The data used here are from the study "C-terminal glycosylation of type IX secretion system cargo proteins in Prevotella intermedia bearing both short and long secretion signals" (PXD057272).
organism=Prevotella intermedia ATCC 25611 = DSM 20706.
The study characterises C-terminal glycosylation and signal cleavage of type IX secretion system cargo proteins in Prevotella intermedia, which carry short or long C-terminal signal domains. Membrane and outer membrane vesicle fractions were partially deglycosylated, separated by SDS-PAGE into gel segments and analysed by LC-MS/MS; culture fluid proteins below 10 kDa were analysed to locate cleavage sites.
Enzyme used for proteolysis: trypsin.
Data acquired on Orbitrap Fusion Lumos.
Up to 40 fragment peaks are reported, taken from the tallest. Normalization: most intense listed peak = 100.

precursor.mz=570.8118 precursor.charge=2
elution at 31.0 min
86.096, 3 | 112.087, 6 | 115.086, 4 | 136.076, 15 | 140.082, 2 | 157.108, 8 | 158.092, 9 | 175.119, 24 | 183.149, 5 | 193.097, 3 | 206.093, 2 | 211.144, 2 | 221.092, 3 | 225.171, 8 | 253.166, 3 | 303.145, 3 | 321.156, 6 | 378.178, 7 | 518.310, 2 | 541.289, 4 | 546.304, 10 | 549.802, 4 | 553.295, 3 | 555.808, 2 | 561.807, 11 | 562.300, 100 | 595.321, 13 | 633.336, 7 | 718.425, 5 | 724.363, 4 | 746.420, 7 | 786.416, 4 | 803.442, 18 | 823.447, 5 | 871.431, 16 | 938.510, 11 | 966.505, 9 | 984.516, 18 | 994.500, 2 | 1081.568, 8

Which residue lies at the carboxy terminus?
It is arginine (R).

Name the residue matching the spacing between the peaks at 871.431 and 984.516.
The difference is 113.085, which corresponds to leucine or isoleucine (L/I), residue mass 113.084.

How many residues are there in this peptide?
Length: 9 residues.

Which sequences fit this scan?
RIFESLGYR
Match confidence: 99%

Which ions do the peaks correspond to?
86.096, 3 imm L/I | 112.087, 6 imm R-NH3 | 115.086, 4 ? | 136.076, 15 imm Y | 140.082, 2 ? | 157.108, 8 y1-H2O+ | 158.092, 9 y1-NH3+ | 175.119, 24 y1+ | 183.149, 5 ? | 193.097, 3 int. GY-CO | 206.093, 2 ? | 211.144, 2 ? | 221.092, 3 int. GY | 225.171, 8 ? | 253.166, 3 b2-NH3+ | 303.145, 3 ? | 321.156, 6 y2-NH3+ | 378.178, 7 y3-NH3+ | 518.310, 2 a4+ | 541.289, 4 ? | 546.304, 10 b4+ | 549.802, 4 ? | 553.295, 3 ? | 555.808, 2 ? | 561.807, 11 p-H2O++ | 562.300, 100 p-NH3++ | 595.321, 13 y5+ | 633.336, 7 b5+ | 718.425, 5 a6+ | 724.363, 4 y6+ | 746.420, 7 b6+ | 786.416, 4 b7-NH3+ | 803.442, 18 b7+ | 823.447, 5 ? | 871.431, 16 y7+ | 938.510, 11 a8+ | 966.505, 9 b8+ | 984.516, 18 y8+ | 994.500, 2 ? | 1081.568, 8 ?

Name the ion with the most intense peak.
The peak at m/z 562.300 comes from p-NH3++, that is, the whole peptide after loss of ammonia.

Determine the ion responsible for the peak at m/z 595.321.
Assignment for m/z 595.321: y5+, i.e. the last 5 residues (SLGYR), charge 1+.

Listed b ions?
b4, b5, b6, b7 and b8.